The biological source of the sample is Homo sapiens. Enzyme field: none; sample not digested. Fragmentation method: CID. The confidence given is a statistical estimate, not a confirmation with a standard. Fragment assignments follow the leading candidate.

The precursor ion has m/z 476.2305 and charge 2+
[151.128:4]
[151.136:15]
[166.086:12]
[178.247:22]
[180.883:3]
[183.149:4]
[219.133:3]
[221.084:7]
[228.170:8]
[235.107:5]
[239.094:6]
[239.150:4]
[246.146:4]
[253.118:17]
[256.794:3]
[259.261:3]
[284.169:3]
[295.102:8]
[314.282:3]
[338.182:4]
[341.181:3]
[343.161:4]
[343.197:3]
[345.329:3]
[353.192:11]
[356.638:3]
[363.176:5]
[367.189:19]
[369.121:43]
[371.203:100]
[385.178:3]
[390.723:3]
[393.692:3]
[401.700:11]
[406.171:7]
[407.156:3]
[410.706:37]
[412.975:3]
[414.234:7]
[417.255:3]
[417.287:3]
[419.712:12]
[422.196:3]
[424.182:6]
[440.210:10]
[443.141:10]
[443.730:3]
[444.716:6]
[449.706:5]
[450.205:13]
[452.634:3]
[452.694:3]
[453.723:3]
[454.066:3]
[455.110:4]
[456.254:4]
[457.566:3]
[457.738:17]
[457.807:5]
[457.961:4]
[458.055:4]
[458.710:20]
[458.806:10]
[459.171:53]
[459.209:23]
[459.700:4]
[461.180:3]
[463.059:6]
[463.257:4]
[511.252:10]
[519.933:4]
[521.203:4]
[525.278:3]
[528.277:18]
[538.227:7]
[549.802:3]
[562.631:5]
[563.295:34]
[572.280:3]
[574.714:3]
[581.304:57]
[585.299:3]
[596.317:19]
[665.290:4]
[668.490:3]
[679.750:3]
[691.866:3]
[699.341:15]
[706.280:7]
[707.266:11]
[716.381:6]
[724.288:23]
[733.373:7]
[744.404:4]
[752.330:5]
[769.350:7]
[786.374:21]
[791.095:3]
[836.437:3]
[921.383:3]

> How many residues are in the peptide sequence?
9 amino acid residues.

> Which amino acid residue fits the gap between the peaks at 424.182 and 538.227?
The gap equals 114.045 and corresponds to asparagine (N), which has a residue mass of 114.043.

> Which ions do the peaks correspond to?
mz,ion
166.086,y_1
228.170,b_2
235.107,y_2-H2O
253.118,y_2
343.197,b_3
385.178,b_8-NH3^2+
393.692,b_8^2+
406.171,y_4-H2O
407.156,y_4-NH3
414.234,b_4
424.182,y_4
511.252,b_5-NH3
521.203,y_5-NH3
528.277,b_5
538.227,y_5
585.299,b_6
699.341,b_7
706.280,y_7-H2O
707.266,y_7-NH3
724.288,y_7
769.350,b_8-NH3
786.374,b_8

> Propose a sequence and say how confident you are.
VKDANGNSF
Est. probability: 0.99
Next best: none found
Another precursor seems to contribute: VRDPGAHSL [z=2] - y_2 219.133, b_3 371.203, b_5 525.278, y_6 581.304, b_6 596.317, b_7 733.373